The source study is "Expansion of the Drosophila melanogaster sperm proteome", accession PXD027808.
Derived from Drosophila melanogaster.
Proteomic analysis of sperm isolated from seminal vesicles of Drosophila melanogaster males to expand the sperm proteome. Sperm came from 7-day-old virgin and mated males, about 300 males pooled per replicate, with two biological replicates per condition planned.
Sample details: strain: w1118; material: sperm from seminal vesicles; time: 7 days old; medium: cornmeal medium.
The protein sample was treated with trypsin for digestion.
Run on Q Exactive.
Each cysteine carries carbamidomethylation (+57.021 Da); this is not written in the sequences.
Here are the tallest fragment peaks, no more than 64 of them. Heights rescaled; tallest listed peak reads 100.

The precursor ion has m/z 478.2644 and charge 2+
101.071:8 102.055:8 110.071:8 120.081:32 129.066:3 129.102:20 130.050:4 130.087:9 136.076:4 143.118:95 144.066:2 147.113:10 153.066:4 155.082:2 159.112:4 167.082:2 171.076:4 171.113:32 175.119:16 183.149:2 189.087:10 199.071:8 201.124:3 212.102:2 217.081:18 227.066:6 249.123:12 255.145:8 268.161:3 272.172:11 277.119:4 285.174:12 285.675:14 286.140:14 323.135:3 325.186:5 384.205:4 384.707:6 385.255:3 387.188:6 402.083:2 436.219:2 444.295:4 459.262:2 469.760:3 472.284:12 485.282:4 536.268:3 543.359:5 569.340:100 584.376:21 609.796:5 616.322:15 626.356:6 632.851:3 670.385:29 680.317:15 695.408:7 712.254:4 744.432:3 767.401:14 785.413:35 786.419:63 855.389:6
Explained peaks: 175.119 -> y(1), 272.172 -> y(2), 385.255 -> y(3), 472.284 -> y(4), 569.340 -> y(5), 285.174 -> y(5)++, 670.385 -> y(6), 785.413 -> y(7), 171.113 -> b(2), 286.140 -> b(3), 387.188 -> b(4), 255.145 -> y(2)-NH3, 767.401 -> y(7)-H2O, 384.205 -> y(7)-H2O++, 143.118 -> a(2), 189.087 -> internal DT-CO, 199.071 -> internal DT-H2O, 201.124 -> internal SL, 217.081 -> internal DT
Match: GIDTPSLPR (confidence 99%)
Modified residues: none
Calculated mass: 954.5134 Da
Bonds covered: 7 of 8
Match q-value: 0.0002
Protein match: H(+)-transporting two-sector ATPase (Vha68-3, Q9VK47)
Protein positions: 243-251
Organism: Drosophila melanogaster
Residues the ladder does not order: G1-I2